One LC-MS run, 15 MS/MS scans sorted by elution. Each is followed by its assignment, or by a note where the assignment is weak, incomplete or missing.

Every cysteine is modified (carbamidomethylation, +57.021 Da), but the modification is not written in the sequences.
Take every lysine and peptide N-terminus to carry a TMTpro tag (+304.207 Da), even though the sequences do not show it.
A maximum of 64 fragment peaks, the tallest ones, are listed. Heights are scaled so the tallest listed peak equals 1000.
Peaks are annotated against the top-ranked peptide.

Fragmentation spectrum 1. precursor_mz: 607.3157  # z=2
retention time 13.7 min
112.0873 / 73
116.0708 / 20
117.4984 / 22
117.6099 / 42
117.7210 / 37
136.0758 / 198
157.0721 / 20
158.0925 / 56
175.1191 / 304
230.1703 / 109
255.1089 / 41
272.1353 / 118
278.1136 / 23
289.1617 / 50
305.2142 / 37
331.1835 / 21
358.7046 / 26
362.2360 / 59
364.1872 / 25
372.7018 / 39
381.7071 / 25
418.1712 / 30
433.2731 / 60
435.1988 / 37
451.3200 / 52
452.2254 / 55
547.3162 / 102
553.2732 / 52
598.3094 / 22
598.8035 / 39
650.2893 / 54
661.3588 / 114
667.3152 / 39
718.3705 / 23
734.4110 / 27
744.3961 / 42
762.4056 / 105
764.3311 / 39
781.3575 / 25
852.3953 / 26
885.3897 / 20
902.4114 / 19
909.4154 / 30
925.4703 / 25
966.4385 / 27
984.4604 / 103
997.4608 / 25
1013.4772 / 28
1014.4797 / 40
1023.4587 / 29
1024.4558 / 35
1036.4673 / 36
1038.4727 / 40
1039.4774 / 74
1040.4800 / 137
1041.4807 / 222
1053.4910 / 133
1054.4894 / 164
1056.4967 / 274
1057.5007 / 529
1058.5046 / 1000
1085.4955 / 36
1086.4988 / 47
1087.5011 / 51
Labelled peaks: immonium R-NH3 = 112.0873, immonium Y = 136.0758, y1-NH3 = 158.0925, y1 = 175.1191, y2-NH3 = 272.1353, y2 = 289.1617, intact tag = 305.2142, b1 = 362.2360, b2 = 433.2731, y3-NH3 = 435.1988, y3 = 452.2254, b3 = 547.3162, y4 = 553.2732, parent-H2O^2+ = 598.3094, parent-NH3^2+ = 598.8035, y5-NH3 = 650.2893, b4 = 661.3588, y5 = 667.3152, a5 = 734.4110, b5-H2O = 744.3961, b5 = 762.4056, y6-NH3 = 764.3311, y6 = 781.3575, y7 = 852.3953, b6 = 925.4703
Proposed sequence: GANNTYNR
Match confidence: near certain, 99%

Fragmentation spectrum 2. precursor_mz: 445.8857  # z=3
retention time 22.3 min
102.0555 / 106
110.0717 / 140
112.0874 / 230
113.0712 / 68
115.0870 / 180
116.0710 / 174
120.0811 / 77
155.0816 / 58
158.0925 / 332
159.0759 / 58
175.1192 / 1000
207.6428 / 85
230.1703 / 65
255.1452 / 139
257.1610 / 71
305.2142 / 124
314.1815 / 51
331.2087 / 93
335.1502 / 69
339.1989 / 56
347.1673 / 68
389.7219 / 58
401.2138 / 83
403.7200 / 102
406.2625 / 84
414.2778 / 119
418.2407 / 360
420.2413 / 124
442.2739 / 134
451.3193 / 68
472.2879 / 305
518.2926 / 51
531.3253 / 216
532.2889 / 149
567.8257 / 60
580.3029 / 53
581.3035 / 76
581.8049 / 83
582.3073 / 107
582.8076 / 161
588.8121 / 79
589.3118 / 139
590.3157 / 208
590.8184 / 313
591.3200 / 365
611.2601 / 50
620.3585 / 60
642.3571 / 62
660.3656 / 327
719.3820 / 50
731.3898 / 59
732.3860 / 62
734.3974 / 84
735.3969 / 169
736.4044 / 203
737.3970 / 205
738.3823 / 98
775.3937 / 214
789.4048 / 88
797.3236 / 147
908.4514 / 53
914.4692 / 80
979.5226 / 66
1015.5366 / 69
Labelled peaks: immonium E = 102.0555, immonium H = 110.0717, immonium R-NH3 = 112.0874, immonium F = 120.0811, y1-NH3 = 158.0925, y1 = 175.1192, intact tag = 305.2142, y2 = 335.1502, a1 = 414.2778, b1 = 442.2739, y4 = 611.2601, y6 = 797.3236
Proposed sequence: HPGEFECR
Match confidence: near certain, 98%

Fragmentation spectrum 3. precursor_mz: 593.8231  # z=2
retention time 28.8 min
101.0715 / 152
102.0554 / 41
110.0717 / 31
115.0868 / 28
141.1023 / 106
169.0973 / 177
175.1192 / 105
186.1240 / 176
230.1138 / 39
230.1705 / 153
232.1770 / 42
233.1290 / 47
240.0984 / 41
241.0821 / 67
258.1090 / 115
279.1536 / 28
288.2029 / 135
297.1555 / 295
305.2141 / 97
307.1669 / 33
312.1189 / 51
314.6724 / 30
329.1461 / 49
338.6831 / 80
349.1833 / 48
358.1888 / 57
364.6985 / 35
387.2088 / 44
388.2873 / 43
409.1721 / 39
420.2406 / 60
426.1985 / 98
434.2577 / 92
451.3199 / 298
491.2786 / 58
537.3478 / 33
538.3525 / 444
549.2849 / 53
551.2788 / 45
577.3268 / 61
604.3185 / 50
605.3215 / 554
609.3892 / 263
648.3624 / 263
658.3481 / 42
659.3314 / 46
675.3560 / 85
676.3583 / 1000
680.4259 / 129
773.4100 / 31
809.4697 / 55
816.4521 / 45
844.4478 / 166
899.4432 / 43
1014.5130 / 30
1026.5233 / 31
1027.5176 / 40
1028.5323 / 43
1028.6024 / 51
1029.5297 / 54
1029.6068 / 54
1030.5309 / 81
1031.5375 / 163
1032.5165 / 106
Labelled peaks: immonium Q = 101.0715, immonium E = 102.0554, y1 = 175.1192, y2 = 288.2029, intact tag = 305.2141, b5 = 899.4432
Proposed sequence: YSQSEIR
Match confidence: likely, 80%
Could also be: something unlisted (long shot, 20%)
Apparently also in the isolation window: EGNAPAQEAASK/3 at m/z 594.33, with y1 = 451.3199, b2 = 491.2786, y2 = 538.3525, b3 = 605.3215, y3 = 609.3892, b4 = 676.3583, y4 = 680.4259, b5 = 773.4100, y5 = 809.4697, b6 = 844.4478

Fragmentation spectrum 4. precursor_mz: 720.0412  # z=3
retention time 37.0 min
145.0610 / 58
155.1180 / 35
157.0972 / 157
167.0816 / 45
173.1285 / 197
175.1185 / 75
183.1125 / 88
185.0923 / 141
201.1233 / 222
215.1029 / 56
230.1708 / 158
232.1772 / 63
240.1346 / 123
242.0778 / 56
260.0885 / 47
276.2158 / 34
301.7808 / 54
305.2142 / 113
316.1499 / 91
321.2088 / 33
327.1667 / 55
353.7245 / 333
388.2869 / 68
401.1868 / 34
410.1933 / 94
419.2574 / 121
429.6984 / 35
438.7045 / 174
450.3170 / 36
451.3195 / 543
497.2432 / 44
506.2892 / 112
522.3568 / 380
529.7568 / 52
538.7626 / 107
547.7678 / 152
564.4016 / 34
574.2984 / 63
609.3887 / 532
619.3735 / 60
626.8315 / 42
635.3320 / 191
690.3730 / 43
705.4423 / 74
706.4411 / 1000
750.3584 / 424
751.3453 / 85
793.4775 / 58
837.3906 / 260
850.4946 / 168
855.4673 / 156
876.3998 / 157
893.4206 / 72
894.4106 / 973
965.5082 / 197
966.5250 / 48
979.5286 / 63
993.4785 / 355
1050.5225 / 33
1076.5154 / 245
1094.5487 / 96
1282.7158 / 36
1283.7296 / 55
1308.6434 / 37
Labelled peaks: internal SG = 145.0610, internal GV = 157.0972, internal SP-H2O = 167.0816, internal VT-CO = 173.1285, internal VT-H2O = 183.1125, internal SP = 185.0923, internal VT = 201.1233, internal VD = 215.1029, internal DSG-H2O = 242.0778, internal DSG = 260.0885, intact tag = 305.2142, internal TVD = 316.1499, y4^2+ = 353.7245, b1 = 419.2574, y1 = 451.3195, b2 = 506.2892, y2 = 522.3568, y3 = 609.3887, b3 = 635.3320, y4 = 706.4411, b4 = 750.3584, y5 = 793.4775, b5 = 837.3906, y6 = 850.4946, b6-H2O = 876.3998, b6 = 894.4106, b7 = 993.4785, b8-H2O = 1076.5154
Proposed sequence: NSEDSGVTVDGSPSAK
Match confidence: near certain, 99%

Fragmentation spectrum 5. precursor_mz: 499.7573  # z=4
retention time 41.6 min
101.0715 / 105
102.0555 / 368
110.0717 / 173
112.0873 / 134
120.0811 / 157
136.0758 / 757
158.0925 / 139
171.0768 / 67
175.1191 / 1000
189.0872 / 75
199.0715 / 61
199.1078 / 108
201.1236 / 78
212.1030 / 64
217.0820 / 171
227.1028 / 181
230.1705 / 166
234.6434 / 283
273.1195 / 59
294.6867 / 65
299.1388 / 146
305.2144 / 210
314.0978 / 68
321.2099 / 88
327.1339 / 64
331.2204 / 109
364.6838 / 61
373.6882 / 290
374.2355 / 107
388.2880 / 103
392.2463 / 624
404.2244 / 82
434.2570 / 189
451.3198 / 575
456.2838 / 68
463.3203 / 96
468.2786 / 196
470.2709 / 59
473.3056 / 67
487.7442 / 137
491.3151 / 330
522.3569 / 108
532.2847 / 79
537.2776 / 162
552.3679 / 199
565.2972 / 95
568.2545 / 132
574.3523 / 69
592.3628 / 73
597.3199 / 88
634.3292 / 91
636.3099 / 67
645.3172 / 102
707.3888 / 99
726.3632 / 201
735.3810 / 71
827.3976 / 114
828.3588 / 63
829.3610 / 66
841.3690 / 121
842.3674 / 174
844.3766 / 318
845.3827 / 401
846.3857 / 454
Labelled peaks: immonium E = 102.0555, immonium H = 110.0717, immonium R-NH3 = 112.0873, immonium Y = 136.0758, y1-NH3 = 158.0925, y1 = 175.1191, internal TD-CO = 189.0872, internal TD-H2O = 199.0715, internal VT = 201.1236, internal TD = 217.0820, y3^2+ = 234.6434, intact tag = 305.2144, y2 = 331.2204, y5-H2O^2+ = 364.6838, y5^2+ = 373.6882, b1 = 392.2463, a2 = 463.3203, y3 = 468.2786, b2-H2O = 473.3056, y7^2+ = 487.7442, b2 = 491.3151, y8^2+ = 537.2776, y4-H2O = 565.2972, b3-H2O = 574.3523, b3 = 592.3628, y10-H2O^2+ = 636.3099, y10^2+ = 645.3172, b4 = 707.3888, y6-NH3 = 844.3766
Proposed sequence: SVTDSEVLDYDHRR
Match confidence: near certain, 99%

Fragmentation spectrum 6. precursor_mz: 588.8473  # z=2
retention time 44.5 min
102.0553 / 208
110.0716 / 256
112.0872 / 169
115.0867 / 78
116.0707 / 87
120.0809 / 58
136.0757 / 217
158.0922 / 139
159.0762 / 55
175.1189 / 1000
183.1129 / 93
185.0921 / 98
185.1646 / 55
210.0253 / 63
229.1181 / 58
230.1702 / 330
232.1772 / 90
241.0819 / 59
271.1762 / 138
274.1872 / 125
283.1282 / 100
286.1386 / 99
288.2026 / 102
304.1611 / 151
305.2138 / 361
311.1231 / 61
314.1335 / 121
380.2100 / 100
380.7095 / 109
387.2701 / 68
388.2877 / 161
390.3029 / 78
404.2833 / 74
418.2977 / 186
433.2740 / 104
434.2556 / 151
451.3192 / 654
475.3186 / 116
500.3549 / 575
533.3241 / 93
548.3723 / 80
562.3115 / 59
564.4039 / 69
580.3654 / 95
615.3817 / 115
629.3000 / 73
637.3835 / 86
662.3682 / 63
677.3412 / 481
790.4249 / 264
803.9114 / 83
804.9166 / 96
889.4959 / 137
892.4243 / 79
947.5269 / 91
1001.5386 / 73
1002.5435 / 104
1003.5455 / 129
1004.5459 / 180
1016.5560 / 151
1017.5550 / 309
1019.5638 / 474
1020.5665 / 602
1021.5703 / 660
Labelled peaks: immonium E = 102.0553, immonium R-NH3 = 112.0872, y1-NH3 = 158.0922, y1 = 175.1189, y2-NH3 = 271.1762, y2 = 288.2026, intact tag = 305.2138, y3 = 387.2701, b1 = 433.2740, y4 = 500.3549, b2 = 562.3115, y5 = 615.3817, b3 = 677.3412, b4 = 790.4249, b5 = 889.4959
Proposed sequence: QEDIVLR
Match confidence: near certain, 99%

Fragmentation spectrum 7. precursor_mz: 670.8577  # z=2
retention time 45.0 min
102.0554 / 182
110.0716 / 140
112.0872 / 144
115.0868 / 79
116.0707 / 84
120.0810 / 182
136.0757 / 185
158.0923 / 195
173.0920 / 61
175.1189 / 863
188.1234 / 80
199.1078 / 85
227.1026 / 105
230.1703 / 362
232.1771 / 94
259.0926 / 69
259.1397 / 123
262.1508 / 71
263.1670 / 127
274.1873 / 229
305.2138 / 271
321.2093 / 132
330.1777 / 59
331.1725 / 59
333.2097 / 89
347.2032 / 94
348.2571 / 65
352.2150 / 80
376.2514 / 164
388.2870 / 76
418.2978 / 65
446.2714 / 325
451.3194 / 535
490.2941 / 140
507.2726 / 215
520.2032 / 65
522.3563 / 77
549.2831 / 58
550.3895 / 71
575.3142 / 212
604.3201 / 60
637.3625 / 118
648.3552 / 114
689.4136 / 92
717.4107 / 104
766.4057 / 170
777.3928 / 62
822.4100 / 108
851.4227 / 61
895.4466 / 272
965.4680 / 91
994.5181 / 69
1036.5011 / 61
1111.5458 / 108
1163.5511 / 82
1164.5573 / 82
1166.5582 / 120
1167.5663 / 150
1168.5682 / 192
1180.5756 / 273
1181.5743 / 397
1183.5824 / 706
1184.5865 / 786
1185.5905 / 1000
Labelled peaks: immonium E = 102.0554, immonium R-NH3 = 112.0872, immonium F = 120.0810, y1-NH3 = 158.0923, y1 = 175.1189, y2-NH3 = 259.1397, intact tag = 305.2138, y3-NH3 = 330.1777, y3 = 347.2032, a1 = 348.2571, b1 = 376.2514, y4 = 446.2714, b2 = 490.2941, internal NFEE = 520.2032, y5 = 575.3142, b3 = 637.3625, b4 = 766.4057, y7 = 851.4227, b5 = 895.4466, y8 = 965.4680, b6 = 994.5181
Proposed sequence: ANFEEVATR
Match confidence: near certain, 99%

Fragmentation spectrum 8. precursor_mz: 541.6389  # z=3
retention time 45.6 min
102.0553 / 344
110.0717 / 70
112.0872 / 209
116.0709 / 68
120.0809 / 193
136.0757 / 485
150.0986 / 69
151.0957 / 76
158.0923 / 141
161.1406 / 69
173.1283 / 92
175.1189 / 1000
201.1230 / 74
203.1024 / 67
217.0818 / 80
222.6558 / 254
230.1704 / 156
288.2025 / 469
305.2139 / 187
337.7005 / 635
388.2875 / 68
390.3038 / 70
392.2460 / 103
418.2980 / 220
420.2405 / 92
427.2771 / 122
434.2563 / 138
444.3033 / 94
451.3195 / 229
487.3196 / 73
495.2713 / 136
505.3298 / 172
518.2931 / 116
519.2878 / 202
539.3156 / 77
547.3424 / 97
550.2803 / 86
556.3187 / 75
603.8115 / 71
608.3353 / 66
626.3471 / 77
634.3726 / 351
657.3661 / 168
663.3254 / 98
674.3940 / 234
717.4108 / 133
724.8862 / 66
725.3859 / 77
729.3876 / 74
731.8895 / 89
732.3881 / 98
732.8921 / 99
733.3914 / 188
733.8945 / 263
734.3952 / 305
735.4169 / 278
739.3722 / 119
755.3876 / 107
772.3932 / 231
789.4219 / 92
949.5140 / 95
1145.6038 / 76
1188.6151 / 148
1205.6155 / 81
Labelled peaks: immonium E = 102.0553, immonium R-NH3 = 112.0872, y1-NH3 = 158.0923, internal TV-CO = 173.1283, y1 = 175.1189, internal TV = 201.1230, internal SE = 217.0818, y3^2+ = 222.6558, intact tag = 305.2139, y5^2+ = 337.7005, a1 = 390.3038, b1 = 418.2980, y3-NH3 = 427.2771, y3 = 444.3033, b2-H2O = 487.3196, y8^2+ = 495.2713, b2 = 505.3298, y4-NH3 = 556.3187, b3 = 634.3726, y5-NH3 = 657.3661, y5 = 674.3940, b4-H2O = 717.4108, b4 = 735.4169, y6-NH3 = 772.3932, y6 = 789.4219, b6 = 949.5140, y10 = 1205.6155
Proposed sequence: ISETVDTEIRR
Match confidence: near certain, 99%

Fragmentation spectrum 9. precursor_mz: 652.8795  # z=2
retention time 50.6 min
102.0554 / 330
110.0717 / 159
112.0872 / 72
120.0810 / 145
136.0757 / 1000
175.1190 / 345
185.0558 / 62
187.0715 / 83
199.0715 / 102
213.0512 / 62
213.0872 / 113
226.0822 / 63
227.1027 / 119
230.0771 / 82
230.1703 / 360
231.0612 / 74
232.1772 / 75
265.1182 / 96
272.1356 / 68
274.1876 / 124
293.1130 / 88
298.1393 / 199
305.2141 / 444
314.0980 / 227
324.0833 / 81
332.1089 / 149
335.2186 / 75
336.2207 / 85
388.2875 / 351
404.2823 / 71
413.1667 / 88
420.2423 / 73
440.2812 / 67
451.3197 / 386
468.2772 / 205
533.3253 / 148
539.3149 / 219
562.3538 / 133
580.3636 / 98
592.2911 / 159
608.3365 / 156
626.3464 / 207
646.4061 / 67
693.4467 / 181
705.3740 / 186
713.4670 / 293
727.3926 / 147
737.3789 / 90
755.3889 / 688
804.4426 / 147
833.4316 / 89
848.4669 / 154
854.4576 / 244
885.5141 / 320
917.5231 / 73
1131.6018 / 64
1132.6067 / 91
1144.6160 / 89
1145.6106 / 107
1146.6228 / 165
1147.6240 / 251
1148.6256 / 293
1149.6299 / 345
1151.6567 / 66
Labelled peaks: immonium R-NH3 = 112.0872, y1 = 175.1190, y2-NH3 = 272.1356, intact tag = 305.2141, b1 = 420.2423, b3 = 592.2911, b4 = 705.3740, y6 = 713.4670, b5 = 804.4426, y8 = 885.5141, b6 = 917.5231
Proposed sequence: DGDIVLVNR
Match confidence: very likely, 90%

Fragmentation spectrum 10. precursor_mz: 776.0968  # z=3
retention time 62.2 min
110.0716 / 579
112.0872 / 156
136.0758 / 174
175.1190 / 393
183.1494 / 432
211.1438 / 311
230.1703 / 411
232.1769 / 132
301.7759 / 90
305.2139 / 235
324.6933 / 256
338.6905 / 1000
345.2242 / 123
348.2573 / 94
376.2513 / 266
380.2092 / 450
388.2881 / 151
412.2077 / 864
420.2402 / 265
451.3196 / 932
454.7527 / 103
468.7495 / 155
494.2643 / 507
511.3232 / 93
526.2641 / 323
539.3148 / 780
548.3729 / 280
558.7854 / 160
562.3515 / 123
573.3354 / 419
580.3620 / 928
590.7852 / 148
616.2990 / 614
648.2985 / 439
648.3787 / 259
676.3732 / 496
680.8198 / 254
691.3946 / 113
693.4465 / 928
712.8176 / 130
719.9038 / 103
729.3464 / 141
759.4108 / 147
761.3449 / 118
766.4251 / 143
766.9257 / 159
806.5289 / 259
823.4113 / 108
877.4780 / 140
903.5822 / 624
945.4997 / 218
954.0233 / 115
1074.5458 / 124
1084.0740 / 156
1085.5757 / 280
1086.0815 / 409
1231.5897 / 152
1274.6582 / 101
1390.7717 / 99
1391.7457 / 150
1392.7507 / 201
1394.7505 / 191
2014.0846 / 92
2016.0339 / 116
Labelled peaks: immonium R-NH3 = 112.0872, y1 = 175.1190, intact tag = 305.2139, y3 = 345.2242, b1 = 420.2402, y5 = 573.3354, b7^2+ = 691.3946, b8^2+ = 719.9038, b11^2+ = 877.4780, y9 = 945.4997, y15^2+ = 954.0233, y10 = 1074.5458, y12 = 1274.6582
Proposed sequence: DAKETVEGISDVEAVR
Match confidence: very likely, 90%
Apparently also in the isolation window: AYHM(+15.99)IDEDEPLLEK/3 at m/z 776.41, with y1 = 451.3196, b2 = 539.3148, y2 = 580.3620, b3 = 676.3732, y3 = 693.4465, y4 = 806.5289, b4 = 823.4113, y5 = 903.5822

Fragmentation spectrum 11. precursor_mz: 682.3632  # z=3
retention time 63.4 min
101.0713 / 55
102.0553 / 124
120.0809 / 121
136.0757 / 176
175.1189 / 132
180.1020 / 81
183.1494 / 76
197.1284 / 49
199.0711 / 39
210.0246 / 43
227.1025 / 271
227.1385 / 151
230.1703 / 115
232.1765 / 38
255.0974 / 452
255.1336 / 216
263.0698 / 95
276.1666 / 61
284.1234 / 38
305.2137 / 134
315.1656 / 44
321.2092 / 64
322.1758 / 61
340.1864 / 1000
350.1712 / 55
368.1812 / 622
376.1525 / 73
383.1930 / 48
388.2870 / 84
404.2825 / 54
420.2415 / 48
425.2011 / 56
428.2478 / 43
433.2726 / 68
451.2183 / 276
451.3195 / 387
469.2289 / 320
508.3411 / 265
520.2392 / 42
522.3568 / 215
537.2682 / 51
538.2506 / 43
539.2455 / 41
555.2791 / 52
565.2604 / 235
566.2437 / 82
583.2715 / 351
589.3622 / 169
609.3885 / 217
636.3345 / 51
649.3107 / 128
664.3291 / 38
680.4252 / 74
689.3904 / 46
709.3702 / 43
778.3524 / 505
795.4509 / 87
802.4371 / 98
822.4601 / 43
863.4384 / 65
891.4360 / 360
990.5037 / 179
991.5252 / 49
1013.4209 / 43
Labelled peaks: immonium E = 102.0553, intact tag = 305.2137, internal LM(+15.99)D = 376.1525, b1 = 420.2415, y1 = 451.3195, y2 = 508.3411, y3 = 609.3885, b3 = 649.3107, y4 = 680.4252, b4 = 778.3524, y5 = 795.4509, a5 = 863.4384, b5 = 891.4360, b6 = 990.5037
Proposed sequence: DNDEIVLM(+15.99)DATGK
Match confidence: near certain, 99%

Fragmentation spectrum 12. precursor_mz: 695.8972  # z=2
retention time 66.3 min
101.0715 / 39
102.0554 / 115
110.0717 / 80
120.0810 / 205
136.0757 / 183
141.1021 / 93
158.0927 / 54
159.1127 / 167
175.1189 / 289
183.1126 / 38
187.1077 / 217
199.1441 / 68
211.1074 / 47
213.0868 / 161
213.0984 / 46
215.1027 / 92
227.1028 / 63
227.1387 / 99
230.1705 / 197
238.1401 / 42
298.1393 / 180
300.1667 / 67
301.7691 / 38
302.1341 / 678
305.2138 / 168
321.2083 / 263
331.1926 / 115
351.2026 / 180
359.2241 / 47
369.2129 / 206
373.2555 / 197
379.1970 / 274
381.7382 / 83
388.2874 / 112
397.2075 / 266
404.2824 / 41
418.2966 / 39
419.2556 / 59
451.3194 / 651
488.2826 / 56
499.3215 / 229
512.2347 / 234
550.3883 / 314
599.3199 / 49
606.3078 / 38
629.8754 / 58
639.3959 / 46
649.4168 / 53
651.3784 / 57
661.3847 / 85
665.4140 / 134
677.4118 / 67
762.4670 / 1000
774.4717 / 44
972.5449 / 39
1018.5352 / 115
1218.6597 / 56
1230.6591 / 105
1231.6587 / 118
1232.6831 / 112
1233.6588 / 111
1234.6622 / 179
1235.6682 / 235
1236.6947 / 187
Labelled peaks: immonium E = 102.0554, y1-NH3 = 158.0927, y1 = 175.1189, intact tag = 305.2138, y3 = 373.2555, b1 = 419.2556, y4 = 488.2826, y5-H2O = 599.3199, b3 = 661.3847, b4 = 774.4717, y8 = 972.5449, b6 = 1018.5352
Proposed sequence: NLELEDVVR
Match confidence: very likely, 90%

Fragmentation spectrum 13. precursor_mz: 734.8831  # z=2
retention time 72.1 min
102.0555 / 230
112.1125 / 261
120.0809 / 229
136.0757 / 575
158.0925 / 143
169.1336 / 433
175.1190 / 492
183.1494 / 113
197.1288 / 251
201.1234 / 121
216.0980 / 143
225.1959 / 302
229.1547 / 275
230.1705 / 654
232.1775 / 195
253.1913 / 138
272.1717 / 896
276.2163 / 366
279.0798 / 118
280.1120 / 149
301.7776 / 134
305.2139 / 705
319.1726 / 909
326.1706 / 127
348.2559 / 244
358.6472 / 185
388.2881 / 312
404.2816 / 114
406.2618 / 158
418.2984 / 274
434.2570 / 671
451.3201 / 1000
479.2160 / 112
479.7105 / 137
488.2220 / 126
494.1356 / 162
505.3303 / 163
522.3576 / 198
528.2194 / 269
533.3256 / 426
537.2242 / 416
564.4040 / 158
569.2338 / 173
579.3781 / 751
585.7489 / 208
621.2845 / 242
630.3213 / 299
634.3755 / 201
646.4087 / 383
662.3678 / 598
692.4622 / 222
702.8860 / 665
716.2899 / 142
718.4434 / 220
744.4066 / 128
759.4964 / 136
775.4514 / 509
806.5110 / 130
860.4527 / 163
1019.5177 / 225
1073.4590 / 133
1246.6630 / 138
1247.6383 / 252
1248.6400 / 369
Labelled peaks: immonium E = 102.0555, y1-NH3 = 158.0925, y1 = 175.1190, intact tag = 305.2139, y3 = 319.1726, b1 = 418.2984, y6-CH4SO = 630.3213, parent-CH4SO^2+ = 702.8860, b4 = 775.4514
Proposed sequence: LLEDIM(+15.99)DGSR
Match confidence: very likely, 90%

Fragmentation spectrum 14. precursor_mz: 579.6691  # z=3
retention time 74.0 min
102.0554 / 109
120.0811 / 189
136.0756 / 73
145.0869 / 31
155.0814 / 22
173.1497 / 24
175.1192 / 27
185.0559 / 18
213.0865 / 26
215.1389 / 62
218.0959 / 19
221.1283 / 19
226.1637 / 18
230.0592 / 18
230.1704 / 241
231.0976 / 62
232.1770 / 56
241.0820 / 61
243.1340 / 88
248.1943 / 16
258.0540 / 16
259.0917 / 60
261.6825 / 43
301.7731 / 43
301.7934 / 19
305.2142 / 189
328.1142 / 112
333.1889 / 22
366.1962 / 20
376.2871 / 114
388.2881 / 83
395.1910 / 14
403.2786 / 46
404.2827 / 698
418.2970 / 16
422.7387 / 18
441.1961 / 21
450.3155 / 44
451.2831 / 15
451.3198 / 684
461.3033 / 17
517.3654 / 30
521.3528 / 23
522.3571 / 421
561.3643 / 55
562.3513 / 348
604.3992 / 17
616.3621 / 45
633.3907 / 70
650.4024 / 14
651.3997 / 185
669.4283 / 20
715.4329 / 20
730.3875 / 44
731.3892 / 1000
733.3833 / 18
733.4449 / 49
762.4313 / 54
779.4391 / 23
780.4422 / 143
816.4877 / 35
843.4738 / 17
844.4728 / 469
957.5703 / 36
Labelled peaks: immonium E = 102.0554, internal PD = 213.0865, internal LE-CO = 215.1389, y1^2+ = 226.1637, internal EE-CO = 231.0976, internal EE-H2O = 241.0820, internal LE = 243.1340, internal EE = 259.0917, y2^2+ = 261.6825, intact tag = 305.2142, internal PDD = 328.1142, a1 = 376.2871, b1 = 404.2827, internal PDDL = 441.1961, y1 = 451.3198, y2 = 522.3571, b3 = 616.3621, y3-H2O = 633.3907, y3 = 651.3997, b4 = 731.3892, y4-H2O = 762.4313, y4 = 780.4422, b5 = 844.4728
Proposed sequence: VPDDLLEEAK
Match confidence: near certain, 99%

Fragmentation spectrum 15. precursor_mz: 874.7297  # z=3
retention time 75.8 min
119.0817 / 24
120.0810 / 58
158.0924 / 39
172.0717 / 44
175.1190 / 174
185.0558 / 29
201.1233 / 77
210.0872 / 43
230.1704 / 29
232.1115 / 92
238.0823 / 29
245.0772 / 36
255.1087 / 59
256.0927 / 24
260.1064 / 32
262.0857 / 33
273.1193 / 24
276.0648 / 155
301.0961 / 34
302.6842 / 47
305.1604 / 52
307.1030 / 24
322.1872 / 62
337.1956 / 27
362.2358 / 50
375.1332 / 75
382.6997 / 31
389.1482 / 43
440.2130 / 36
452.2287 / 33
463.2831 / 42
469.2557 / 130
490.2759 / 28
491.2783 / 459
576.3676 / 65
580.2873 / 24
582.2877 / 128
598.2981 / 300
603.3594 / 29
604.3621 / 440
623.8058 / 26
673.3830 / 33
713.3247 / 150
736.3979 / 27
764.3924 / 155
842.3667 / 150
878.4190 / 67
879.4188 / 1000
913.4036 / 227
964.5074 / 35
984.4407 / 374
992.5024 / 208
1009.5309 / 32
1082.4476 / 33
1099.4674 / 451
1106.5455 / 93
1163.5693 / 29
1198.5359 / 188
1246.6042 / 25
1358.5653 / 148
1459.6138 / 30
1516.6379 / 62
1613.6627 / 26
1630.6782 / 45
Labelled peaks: immonium F = 120.0810, y1-NH3 = 158.0924, internal NG = 172.0717, y1 = 175.1190, internal CV-CO = 232.1115, internal ED = 245.0772, internal NGT-H2O = 255.1087, internal CV = 260.1064, internal TC = 262.0857, internal NGT = 273.1193, internal CD = 276.0648, y2-NH3 = 305.1604, y2 = 322.1872, b1 = 362.2358, internal CVD = 375.1332, internal ICD = 389.1482, y3-NH3 = 452.2287, a2 = 463.2831, y3 = 469.2557, b2 = 491.2783, a3 = 576.3676, y4-H2O = 580.2873, y4 = 598.2981, b3 = 604.3621, y5 = 713.3247, a4 = 736.3979, b4 = 764.3924, y6 = 842.3667, b5 = 879.4188, y7 = 913.4036, a6 = 964.5074, y8 = 984.4407, b6 = 992.5024, y9-NH3 = 1082.4476, y9 = 1099.4674, b7 = 1106.5455, b8 = 1163.5693, y10 = 1198.5359, b9-H2O = 1246.6042, y11 = 1358.5653, y12 = 1459.6138, y13 = 1516.6379, y14-NH3 = 1613.6627, y14 = 1630.6782
Proposed sequence: GEICDINGTCVDAAEDEFFR
Match confidence: near certain, 99%

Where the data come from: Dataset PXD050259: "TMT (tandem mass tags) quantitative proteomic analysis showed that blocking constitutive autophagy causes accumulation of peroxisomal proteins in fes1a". Taxonomy: Arabidopsis thaliana. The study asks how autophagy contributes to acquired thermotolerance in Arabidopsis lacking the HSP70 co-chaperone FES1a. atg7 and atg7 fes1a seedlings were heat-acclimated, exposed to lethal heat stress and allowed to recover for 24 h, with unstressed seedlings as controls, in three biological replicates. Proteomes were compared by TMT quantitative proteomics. The sample: material: seedlings; medium: MS solid medium. Enzyme: trypsin. Setup: Q Exactive HF, HCD.